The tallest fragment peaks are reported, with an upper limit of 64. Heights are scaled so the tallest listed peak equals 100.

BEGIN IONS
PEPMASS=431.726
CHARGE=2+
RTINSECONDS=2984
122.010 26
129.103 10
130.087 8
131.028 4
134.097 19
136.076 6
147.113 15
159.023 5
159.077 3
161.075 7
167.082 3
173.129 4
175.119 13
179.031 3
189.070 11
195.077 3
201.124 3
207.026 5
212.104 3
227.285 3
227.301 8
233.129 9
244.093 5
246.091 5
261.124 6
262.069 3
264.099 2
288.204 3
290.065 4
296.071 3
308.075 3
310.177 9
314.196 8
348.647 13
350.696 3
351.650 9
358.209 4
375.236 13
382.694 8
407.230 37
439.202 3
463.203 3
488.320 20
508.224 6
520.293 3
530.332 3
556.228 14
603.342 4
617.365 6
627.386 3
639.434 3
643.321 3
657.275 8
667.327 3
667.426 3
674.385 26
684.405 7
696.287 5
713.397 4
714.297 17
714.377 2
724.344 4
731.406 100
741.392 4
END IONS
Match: MGGEISLR
Confidence: 0.99
Modifications: none
Elemental formula: C35H63N11O12S
Explained intensity: 39%
Bond coverage: 7 of 7
Protein match: Bifunctional ligase/repressor BirA (birA, P06709)
Location: 310-317
Species: Escherichia coli
Peptide ends: one end was not made by the enzyme
Order not shown by the fragments: none
Matched peaks:
731.406: y7
674.385: y6
488.320: y4
175.119: y1
375.236: y3
189.070: b2
161.075: a2
617.365: y5
246.091: b3
244.093: internal GGE
358.209: y3-NH3
713.397: y7-H2O
288.204: y2
714.377: y7-NH3

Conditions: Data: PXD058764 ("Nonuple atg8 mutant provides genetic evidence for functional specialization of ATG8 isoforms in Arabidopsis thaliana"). Organism: Arabidopsis thaliana. Sample conditions: strain: Col-0; material: seedlings, 7-day-old; extract: streptavidin pull-down of biotinylated proteins, on-bead trypsin digest. enzyme=trypsin. The measurements used Orbitrap Exploris 480 as the mass spectrometer and HCD for fragmentation.